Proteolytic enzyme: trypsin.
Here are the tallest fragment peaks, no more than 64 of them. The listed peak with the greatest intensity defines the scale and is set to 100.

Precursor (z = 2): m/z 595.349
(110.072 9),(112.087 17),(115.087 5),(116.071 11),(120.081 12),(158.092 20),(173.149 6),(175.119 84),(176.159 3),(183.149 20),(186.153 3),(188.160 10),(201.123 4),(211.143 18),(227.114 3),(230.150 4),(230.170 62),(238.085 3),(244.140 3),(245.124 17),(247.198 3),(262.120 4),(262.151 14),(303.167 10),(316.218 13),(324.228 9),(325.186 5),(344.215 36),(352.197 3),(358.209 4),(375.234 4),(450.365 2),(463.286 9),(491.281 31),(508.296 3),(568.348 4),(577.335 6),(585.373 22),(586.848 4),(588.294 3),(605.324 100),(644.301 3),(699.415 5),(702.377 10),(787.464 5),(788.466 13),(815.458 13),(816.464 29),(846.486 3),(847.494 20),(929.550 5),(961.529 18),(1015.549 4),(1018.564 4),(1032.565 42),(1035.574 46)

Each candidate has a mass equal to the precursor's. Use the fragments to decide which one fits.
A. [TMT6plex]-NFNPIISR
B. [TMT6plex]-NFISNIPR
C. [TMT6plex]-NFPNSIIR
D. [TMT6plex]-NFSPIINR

Best fit: A
Matches (b and y ions) = 11 for A, 5 for B, 6 for C and 5 for D.

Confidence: 99%
What each peak is: 175.12 is y1, 262.15 is y2, 375.23 is y3, 585.37 is y5, 699.42 is y6, 846.49 is y7, 344.22 is b1, 491.28 is b2, 605.32 is b3, 702.38 is b4, 815.46 is b5, 158.09 is y1-NH3, 244.14 is y2-H2O, 245.12 is y2-NH3, 358.21 is y3-NH3, 568.35 is y5-NH3, 588.29 is b3-NH3, 316.22 is a1, 463.29 is a2, 577.34 is a3, 787.46 is a5, 183.15 is internal PI-CO, 201.12 is internal IS, 211.14 is internal PI, 262.12 is internal FN, 324.23 is internal PII, 325.19 is internal NPI, 112.09 is imm(R-NH3), 120.08 is imm(F), 230.17 is intact tag